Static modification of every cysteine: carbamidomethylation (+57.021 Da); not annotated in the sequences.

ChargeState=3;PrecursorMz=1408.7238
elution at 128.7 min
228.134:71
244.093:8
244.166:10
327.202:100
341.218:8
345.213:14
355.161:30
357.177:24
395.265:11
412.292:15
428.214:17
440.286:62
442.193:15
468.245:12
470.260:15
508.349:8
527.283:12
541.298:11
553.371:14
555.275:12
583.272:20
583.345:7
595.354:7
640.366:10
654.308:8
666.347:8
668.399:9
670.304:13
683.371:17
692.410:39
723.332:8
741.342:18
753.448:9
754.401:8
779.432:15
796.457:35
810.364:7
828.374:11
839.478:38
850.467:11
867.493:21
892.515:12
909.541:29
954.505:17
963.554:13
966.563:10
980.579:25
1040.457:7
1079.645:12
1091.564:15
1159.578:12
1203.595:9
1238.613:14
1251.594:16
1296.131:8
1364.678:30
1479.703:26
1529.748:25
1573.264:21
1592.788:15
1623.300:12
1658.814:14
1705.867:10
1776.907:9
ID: LNVIIDQLAVSPEQIDASPDSLEALIDLCHDFPHLTPK
How sure: 0.99
Lower-ranked matches: none close
Mods: only the fixed ones
Formula: C188H299N47O61S
Calculated monoisotopic mass: 4223.1460 Da
Share of listed intensity explained: 77%
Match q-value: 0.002
Protein match: Condensin complex subunit 1 (YCS4, Q06156)
Residues: 31-68
Organism: Saccharomyces cerevisiae
Cleavage: one end was not made by the enzyme
Order taken from the database: L1-N2, P12-I15, A17-S18, P19-E23, H34-L35, P37-K38
Peaks accounted for: {"228.134": "b2", "244.093": "int(DQ)", "244.166": "y2", "327.202": "b3", "345.213": "y3", "355.161": "int(PEQ)", "357.177": "int(IDQ)", "412.292": "a4", "428.214": "int(DQLA)", "440.286": "b4", "442.193": "int(SPEQ)", "468.245": "int(PEQI)", "470.260": "int(IIDQ)", "553.371": "b5", "583.272": "int(PEQID)", "595.354": "y5", "654.308": "int(PEQIDA)", "668.399": "b6", "692.410": "y6", "779.432": "b7-NH3", "796.457": "b7", "839.478": "y7", "892.515": "b8-NH3", "909.541": "b8", "954.505": "y8", "963.554": "b9-NH3", "980.579": "b9", "1079.645": "b10", "1091.564": "y9", "1159.578": "y20 2+", "1238.613": "y22 2+", "1251.594": "y10", "1296.131": "y23 2+", "1364.678": "y11", "1479.703": "y12", "1529.748": "y27 2+", "1573.264": "y28 2+", "1592.788": "y13", "1705.867": "y14", "1776.907": "y15"}

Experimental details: Sample origin: Saccharomyces cerevisiae. The sample: material: recombinant full-length Sgo1 with condensin holo-complex; treatment: BS3 crosslinking; extract: gel band, GluC then trypsin digest. Proteins were digested with trypsin. Instrument = Orbitrap Fusion Lumos.